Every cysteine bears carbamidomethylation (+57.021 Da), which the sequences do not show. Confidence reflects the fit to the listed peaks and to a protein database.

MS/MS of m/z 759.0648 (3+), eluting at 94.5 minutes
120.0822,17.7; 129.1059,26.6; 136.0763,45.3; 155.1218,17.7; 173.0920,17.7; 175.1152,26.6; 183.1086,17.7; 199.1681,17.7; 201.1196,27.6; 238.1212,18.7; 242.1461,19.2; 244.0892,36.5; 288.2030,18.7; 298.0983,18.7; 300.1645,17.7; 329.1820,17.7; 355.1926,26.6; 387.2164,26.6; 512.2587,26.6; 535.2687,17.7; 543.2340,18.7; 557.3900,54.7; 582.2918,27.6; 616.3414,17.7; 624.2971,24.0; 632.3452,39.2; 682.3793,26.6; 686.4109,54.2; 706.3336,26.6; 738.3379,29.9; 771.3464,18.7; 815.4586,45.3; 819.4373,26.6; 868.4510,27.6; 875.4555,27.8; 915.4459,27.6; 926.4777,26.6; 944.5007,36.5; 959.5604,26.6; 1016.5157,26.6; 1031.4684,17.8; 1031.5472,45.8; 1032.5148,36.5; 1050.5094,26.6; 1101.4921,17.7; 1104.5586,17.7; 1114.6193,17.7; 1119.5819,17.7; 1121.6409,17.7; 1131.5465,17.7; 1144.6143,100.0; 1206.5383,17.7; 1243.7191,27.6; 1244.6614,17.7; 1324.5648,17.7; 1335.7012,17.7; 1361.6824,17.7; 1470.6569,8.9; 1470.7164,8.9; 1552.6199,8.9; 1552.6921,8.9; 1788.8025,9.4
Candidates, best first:
  LENGIQDVYVLSEEEGLVLR (90%)
Modifications: none
Chemical formula: C100H163N25O35
Theoretical neutral mass: 2274.1743 Da
Explained intensity: 30%
Bonds covered: 7 of 19
Order taken from the database: L1-Y9, E15-V18, L19-R20
Fragment annotation:
  1144.6143 y10
  686.4109 y6
  1031.5472 y9
  136.0763 immonium Y
  815.4586 y7
  944.5007 y8
  1032.5148 b9
  926.4777 y8-H2O
  288.2030 y2
  329.1820 a3
  1131.5465 b10
  1244.6614 b11

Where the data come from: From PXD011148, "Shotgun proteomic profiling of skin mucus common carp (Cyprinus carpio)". The material is from Cyprinus carpio. Recorded for this sample: material: skin mucus; treatment: Ichthyophthirius multifiliis exposure by cohabitation; time: 1 day post-exposure; group: exposed 1 day. The proteins underwent trypsin digestion. Spectrometer: TripleTOF 5600.